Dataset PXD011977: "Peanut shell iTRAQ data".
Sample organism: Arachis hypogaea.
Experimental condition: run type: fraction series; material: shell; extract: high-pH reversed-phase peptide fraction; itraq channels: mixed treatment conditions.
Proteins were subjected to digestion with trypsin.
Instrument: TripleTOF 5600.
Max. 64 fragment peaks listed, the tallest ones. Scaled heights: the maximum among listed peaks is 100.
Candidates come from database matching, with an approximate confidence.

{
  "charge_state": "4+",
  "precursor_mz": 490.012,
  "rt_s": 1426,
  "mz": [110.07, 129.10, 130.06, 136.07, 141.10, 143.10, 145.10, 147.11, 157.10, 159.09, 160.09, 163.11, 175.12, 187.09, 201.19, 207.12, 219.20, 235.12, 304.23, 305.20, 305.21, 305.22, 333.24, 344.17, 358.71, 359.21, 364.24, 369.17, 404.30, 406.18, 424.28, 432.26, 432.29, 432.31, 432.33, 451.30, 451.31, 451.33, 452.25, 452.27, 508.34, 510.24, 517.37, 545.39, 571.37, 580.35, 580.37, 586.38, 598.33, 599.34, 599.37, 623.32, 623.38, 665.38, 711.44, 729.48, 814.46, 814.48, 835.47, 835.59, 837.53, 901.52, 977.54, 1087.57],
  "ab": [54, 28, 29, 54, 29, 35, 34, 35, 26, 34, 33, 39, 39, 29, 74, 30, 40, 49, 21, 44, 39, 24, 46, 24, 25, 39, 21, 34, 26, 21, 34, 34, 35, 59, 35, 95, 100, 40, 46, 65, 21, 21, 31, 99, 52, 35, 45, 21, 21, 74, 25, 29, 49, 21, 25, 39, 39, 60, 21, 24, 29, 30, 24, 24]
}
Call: [iTRAQ8plex]-FFLGTDSAPHEK[iTRAQ8plex]
Probability correct: 99%
Elemental formula: C76[13C]14H137N21[15N]2O25
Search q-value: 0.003
Fragment matches:
| m/z | ion |
|---|---|
| 451.31 | y_1 |
| 599.34 | b_2 |
| 452.27 | b_1 |
| 814.48 | y_4 |
| 110.07 | immonium H |
| 580.37 | y_2 |
| 305.21 | whole tag |
| 359.21 | y_3++ |
| 424.28 | a_1 |
| 623.32 | y_9++ |
| 1087.57 | y_7 |